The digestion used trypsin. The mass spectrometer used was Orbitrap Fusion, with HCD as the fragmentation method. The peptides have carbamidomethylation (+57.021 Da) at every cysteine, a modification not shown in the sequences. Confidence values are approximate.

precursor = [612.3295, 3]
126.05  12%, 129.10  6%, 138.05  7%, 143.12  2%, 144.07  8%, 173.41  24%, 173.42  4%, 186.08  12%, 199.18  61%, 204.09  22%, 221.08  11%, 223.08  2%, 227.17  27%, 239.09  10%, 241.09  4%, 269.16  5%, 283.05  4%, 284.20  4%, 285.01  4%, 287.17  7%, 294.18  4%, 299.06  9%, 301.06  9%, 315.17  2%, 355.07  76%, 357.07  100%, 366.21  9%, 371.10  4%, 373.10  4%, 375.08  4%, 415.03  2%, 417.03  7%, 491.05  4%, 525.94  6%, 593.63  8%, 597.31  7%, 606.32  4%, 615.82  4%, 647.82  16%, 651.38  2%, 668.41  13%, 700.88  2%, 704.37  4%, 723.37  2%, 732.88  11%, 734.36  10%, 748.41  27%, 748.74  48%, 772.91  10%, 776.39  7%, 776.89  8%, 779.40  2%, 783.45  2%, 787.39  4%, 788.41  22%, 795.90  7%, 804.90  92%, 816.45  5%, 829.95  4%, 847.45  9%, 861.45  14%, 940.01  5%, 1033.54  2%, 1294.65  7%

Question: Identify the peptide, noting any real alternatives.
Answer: {"ILGSGISSSSVLHGM(+15.99)VFK": "99%"}

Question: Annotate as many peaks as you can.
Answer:
| m/z | ion |
|---|---|
| 294.18 | y2 +FK |
| 597.31 | y5 +GM(+15.99)V |
| 734.36 | y6 +H |
| 847.45 | y7 +L |
| 1033.54 | y9 +SV |
| 1294.65 | y12 +SSS |
| 647.82 | y12^2+ |
| 704.37 | y13^2+ +I |
| 732.88 | y14^2+ +G |
| 776.39 | y15^2+ +S |
| 804.90 | y16^2+ +G |
| 861.45 | y17^2+ +L |
| 227.17 | b2 +IL |
| 284.20 | b3 +G |
| 129.10 | y1-H2O |
| 783.45 | y7-CH4SO |
| 615.82 | y12-CH4SO^2+ |
| 700.88 | y14-CH4SO^2+ |
| 772.91 | y16-CH4SO^2+ |
| 795.90 | y16-H2O^2+ |
| 199.18 | a2 |
| 606.32 | prec-H2O^3+ |
| 315.17 | LGSG internal |
| 776.89 | y15^2+ isotope |

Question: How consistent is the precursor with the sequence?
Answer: The calculated m/z is 612.3292, so the error is +0.4 ppm.